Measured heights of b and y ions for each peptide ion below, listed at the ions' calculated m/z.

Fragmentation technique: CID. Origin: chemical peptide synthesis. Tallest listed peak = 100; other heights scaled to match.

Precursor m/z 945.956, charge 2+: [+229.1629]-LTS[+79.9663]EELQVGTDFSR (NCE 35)
343.254(19) "b1"
391.196(5) "y7(2+)"
409.219(67) "y3"
444.302(15) "b2"
524.246(11) "y4"
576.288(15) "y10(2+)"
611.300(5) "b3"
625.294(10) "y5"
640.810(6) "y11(2+)"
682.315(100) "y6"
724.309(5) "y12(2+)"
740.343(21) "b4"
774.833(25) "y13(2+)"
781.384(79) "y7"
869.385(64) "b5"
909.442(87) "y8"
982.470(23) "b6"
1022.527(63) "y9"
1110.528(42) "b7"
1151.569(35) "y10"
1209.597(38) "b8"
1266.618(18) "b9"
1280.612(44) "y11"
1367.666(18) "b10"
1447.610(9) "y12"
1482.693(23) "b11"
1548.658(12) "y13"
1629.761(5) "b12"
1716.793(10) "b13"

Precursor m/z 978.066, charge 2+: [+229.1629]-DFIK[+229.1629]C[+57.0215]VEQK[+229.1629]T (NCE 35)
345.197(9) "b1"
477.323(7) "y2"
492.266(3) "b2"
561.823(1) "b5(2+)"
605.350(20) "b3"
611.357(1) "b6(2+)"
675.894(18) "y7(2+)"
732.436(22) "y8(2+)"
734.425(10) "y4"
739.908(6) "b8(2+)"
805.971(97) "y9(2+)"
833.493(6) "y5"
918.536(100) "b9(2+)"
962.608(11) "b4"
993.524(11) "y6"
1122.638(5) "b5"
1221.707(5) "b6"
1350.749(29) "b7"
1463.866(3) "y8"
1478.808(5) "b8"
1610.934(5) "y9"

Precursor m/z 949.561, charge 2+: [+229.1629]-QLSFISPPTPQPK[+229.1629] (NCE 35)
358.229(8) "b1"
376.276(3) "y1"
471.313(7) "b2"
473.328(42) "y2"
497.300(4) "y7(2+)"
540.816(2) "y8(2+)"
558.345(12) "b3"
698.440(39) "y4"
705.413(25) "b4"
799.488(4) "y5"
818.497(58) "b5"
896.540(11) "y6"
905.529(100) "b6"
993.593(99) "y7"
1002.582(2) "b7"
1080.625(46) "y8"
1193.709(10) "y9"
1200.683(20) "b9"
1340.778(6) "y10"
1425.794(17) "b11"
1427.810(8) "y11"
1540.894(5) "y12"

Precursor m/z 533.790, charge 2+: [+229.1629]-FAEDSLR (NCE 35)
175.119(14) "y1"
288.203(2) "y2"
310.156(2) "y5(2+)"
345.674(1) "y6(2+)"
375.235(88) "y3"
377.239(12) "b1"
448.276(7) "b2"
490.262(19) "y4"
577.318(22) "b3"
619.305(3) "y5"
690.342(12) "y6"
692.345(100) "b4"
779.377(24) "b5"
892.461(17) "b6"

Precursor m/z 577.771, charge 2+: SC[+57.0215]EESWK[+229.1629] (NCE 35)
248.070(17) "b2"
376.276(100) "y1"
377.113(34) "b3"
454.240(4) "y5(2+)"
506.155(28) "b4"
534.255(14) "y6(2+)"
562.355(67) "y2"
593.187(11) "b5"
649.387(41) "y3"
778.430(20) "y4"
779.266(35) "b6"
907.472(22) "y5"

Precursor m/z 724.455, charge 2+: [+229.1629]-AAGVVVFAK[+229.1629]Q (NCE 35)
301.207(27) "b1"
372.244(24) "b2"
429.266(53) "b3"
504.334(31) "y2"
528.334(89) "b4"
574.355(2) "y9(2+)"
575.371(38) "y3"
627.403(100) "b5"
651.421(88) "b9(2+)"
726.471(12) "b6"
821.508(71) "y5"
873.540(29) "b7"
920.577(76) "y6"
944.577(22) "b8"
1019.645(13) "y7"
1076.667(36) "y8"
1147.704(36) "y9"

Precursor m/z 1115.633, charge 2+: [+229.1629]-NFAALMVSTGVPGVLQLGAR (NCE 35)
344.213(4) "b1"
416.262(6) "y4"
491.282(11) "b2"
533.822(1) "y11(2+)"
544.320(2) "y5"
562.319(17) "b3"
633.356(27) "b4"
657.404(6) "y6"
746.440(36) "b5"
756.473(1) "y7"
813.494(2) "y8"
870.495(2) "y18(2+)"
877.480(37) "b6"
910.547(100) "y9"
944.030(3) "y19(2+)"
976.549(41) "b7"
1009.615(7) "y10"
1063.581(14) "b8"
1066.637(24) "y11"
1164.628(3) "b9"
1167.684(14) "y12"
1221.650(8) "b10"
1254.716(51) "y13"
1320.718(44) "b11"
1353.785(25) "y14"
1484.825(25) "y15"
1573.861(2) "b14"
1597.909(12) "y16"
1668.947(9) "y17"
1686.945(1) "b15"
1739.984(5) "y18"
1887.052(2) "y19"

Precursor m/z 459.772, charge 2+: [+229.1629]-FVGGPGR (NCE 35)
175.119(21) "y1"
232.140(2) "y2"
271.656(12) "y6(2+)"
329.193(10) "y3"
377.239(60) "b1"
386.215(13) "y4"
443.236(53) "y5"
476.307(40) "b2"
533.328(37) "b3"
542.305(71) "y6"
590.350(100) "b4"
687.403(2) "b5"
744.424(59) "b6"

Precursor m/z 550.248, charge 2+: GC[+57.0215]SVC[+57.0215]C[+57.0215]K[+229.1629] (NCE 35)
218.059(6) "b2"
305.091(5) "b3"
376.276(26) "y1"
398.206(7) "y4(2+)"
404.160(6) "b4"
441.722(22) "y5(2+)"
521.738(6) "y6(2+)"
564.190(4) "b5"
696.337(100) "y3"
724.221(9) "b6"
795.405(15) "y4"
882.438(24) "y5"

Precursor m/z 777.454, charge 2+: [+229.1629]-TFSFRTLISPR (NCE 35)
272.172(28) "y2"
331.218(28) "b1"
343.713(22) "y6(2+)"
359.204(17) "y3"
434.748(11) "b5(2+)"
472.288(17) "y4"
478.286(11) "b2"
485.271(6) "b6(2+)"
495.298(6) "y8(2+)"
538.814(17) "y9(2+)"
541.813(17) "b7(2+)"
565.318(11) "b3"
585.372(39) "y5"
598.355(33) "b8(2+)"
612.348(33) "y10(2+)"
641.871(61) "b9(2+)"
686.420(67) "y6"
690.398(100) "b10(2+)"
712.387(44) "b4"
868.488(33) "b5"
969.536(6) "b6"
989.589(22) "y8"
1076.621(6) "y9"
1082.620(17) "b7"
1195.704(44) "b8"
1223.690(6) "y10"
1282.736(44) "b9"
1379.788(39) "b10"

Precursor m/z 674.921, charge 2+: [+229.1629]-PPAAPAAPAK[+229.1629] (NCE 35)
327.223(1) "b1"
376.276(16) "y1"
447.313(2) "y2"
495.313(26) "b3"
544.366(56) "y3"
566.350(70) "b4"
615.403(16) "y4"
663.403(1) "b5"
686.440(4) "y5"
734.440(13) "b6"
783.493(100) "y6"
805.477(32) "b7"
854.530(14) "y7"
925.567(6) "y8"
973.567(7) "b9"
1022.620(28) "y9"

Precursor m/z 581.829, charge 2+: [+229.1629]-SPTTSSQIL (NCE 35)
245.186(21) "y2"
460.277(100) "y4"
515.303(43) "b3"
703.382(7) "b5"
790.414(7) "b6"
918.473(86) "b7"